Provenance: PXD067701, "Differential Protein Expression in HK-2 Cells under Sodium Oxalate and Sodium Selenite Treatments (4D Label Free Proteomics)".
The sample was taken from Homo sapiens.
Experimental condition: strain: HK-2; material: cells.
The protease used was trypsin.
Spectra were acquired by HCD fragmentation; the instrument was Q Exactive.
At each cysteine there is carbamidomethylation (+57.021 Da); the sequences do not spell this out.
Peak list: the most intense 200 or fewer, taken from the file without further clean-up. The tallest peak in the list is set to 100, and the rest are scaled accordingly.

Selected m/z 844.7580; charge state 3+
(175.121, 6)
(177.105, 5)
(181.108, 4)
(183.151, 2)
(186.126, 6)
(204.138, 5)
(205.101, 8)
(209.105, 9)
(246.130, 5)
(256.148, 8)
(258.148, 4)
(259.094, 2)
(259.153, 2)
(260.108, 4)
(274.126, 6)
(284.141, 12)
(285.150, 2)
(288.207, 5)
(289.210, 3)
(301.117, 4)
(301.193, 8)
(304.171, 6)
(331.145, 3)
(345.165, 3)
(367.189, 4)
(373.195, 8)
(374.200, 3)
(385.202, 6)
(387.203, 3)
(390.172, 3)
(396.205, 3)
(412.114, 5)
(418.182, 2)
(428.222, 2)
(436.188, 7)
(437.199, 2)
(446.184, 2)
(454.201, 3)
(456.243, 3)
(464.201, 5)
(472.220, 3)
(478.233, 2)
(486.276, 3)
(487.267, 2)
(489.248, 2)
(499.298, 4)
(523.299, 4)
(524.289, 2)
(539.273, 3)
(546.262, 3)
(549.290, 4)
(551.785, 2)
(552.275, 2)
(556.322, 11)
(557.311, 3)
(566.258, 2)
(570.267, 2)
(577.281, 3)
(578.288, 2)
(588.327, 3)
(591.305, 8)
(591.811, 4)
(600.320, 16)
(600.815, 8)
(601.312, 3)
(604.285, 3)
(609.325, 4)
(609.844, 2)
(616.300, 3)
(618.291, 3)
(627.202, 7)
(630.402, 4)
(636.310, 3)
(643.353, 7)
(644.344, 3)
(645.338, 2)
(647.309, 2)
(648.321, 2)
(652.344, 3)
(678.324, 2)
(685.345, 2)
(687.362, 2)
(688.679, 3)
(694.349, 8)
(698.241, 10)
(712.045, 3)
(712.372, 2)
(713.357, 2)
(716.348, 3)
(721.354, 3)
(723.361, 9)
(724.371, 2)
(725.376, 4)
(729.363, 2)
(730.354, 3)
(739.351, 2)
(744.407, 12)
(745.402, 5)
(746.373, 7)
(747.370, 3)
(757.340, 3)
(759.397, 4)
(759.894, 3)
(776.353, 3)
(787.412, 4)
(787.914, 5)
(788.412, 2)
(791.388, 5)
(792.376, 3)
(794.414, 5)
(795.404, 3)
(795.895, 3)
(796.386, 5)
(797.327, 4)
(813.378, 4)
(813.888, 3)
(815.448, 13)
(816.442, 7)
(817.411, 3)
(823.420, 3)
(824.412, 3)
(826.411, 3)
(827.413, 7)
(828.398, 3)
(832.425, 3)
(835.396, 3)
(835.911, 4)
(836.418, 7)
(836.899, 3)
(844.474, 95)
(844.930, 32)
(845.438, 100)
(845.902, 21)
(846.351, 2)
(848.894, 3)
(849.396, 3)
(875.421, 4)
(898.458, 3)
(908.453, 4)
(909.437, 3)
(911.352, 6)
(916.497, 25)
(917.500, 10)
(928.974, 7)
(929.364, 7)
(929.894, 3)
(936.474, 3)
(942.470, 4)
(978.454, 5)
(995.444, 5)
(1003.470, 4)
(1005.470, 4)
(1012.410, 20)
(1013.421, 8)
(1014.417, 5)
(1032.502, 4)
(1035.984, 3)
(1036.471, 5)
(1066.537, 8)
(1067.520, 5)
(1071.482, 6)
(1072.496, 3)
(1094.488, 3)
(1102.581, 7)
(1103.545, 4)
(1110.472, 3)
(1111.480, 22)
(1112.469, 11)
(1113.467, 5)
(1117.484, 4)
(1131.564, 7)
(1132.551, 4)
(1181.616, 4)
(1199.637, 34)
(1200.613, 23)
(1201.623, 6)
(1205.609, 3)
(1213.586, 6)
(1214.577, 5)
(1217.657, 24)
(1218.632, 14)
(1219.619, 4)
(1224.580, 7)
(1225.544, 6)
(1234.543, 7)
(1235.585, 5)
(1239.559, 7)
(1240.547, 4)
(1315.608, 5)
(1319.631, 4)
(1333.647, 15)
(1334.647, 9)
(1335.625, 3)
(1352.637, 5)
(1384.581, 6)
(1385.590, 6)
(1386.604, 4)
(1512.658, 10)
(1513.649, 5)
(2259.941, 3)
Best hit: EESLEKEPEYVPWTATSGPGGIR (prob. 0.99)
Formula: C112H170N28O39 | Calculated mass: 2531.2180 Da | Intensity explained: 19% | Cleavages seen: 16 of 22 | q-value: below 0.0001 | Protein match: Nuclear pore complex protein Nup133 (NUP133, Q8WUM0) | Protein positions: 753-775
Identified fragments: 175.12 -> y1, 288.21 -> y2, 499.30 -> y5, 556.32 -> y6, 643.35 -> y7, 744.41 -> y8, 815.45 -> y9, 916.50 -> y10, 1102.58 -> y11, 551.79 -> y11++, 1199.64 -> y12, 600.32 -> y12++, 795.90 -> y15++, 259.09 -> b2, 716.35 -> b6, 1071.48 -> b9, 1234.54 -> b10, 1333.65 -> b11, 1094.49 -> b20++, 898.46 -> y10-H2O, 1181.62 -> y12-H2O, 591.31 -> y12-H2O++, 835.91 -> y16-NH3++, 1315.61 -> b11-H2O, 390.17 -> int(PEY), 591.81 -> y12-H2O++ M+1, 836.42 -> y16-NH3++ M+1, 917.50 -> y10 M+1, 1334.65 -> b11 M+1